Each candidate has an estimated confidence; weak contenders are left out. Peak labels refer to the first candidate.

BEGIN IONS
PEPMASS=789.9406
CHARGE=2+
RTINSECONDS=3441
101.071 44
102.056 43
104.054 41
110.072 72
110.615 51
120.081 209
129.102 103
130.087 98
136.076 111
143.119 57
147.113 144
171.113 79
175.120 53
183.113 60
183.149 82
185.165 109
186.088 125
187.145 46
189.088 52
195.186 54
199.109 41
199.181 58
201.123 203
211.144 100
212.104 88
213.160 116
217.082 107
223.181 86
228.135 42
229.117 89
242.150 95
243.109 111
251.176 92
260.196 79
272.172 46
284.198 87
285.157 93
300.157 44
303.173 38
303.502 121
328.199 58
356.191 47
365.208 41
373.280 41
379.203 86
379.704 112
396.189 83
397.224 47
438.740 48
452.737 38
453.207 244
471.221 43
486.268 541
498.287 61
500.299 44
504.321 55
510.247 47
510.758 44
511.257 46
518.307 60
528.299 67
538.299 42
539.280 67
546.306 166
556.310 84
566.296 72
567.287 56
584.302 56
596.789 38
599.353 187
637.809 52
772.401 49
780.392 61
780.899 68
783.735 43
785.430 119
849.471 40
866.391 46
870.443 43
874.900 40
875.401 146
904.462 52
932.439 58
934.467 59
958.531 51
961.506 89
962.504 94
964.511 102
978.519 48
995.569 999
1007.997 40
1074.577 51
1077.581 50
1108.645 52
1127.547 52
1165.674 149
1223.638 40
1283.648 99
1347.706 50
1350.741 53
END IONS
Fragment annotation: 147.113 is y1 | 486.268 is y5 | 599.353 is y6 | 785.430 is y7 | 995.569 is y9 | 498.287 is y9^2 | 1108.645 is y10 | 1165.674 is y11 | 1350.741 is y13 | 229.117 is b2 | 471.221 is b5 | 584.302 is b6 | 129.102 is y1-18 | 130.087 is y1-17 | 396.189 is b4-18 | 453.207 is b5-18 | 566.296 is b6-18 | 962.504 is b9-18 | 102.056 is a1 | 201.123 is a2 | 556.310 is a6 | 243.109 is internal-GQG | 285.157 is internal-VGQ | 356.191 is internal-GQGL | 397.224 is internal-PLW | 101.071 is immonium Q
Plausible peptides: {"EVGQGLPLWLPNGAK": "99%"}
Modifications: none | Monoisotopic mass: 1577.8566 Da | Error: +6.4 ppm | Bond coverage: 8 of 14 | Measured neutral mass: 1577.867 Da

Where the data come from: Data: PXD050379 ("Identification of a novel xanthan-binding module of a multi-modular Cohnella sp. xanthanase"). The specimen is from Cohnella sp. Sample details: strain: 56 VKM B-36720; genome: JAZDQE000000000; material: culture supernatant (secretome); extract: in-gel tryptic digest. Cleavage enzyme: trypsin. Instrument used: Q Exactive HF. Fragmentation used: HCD.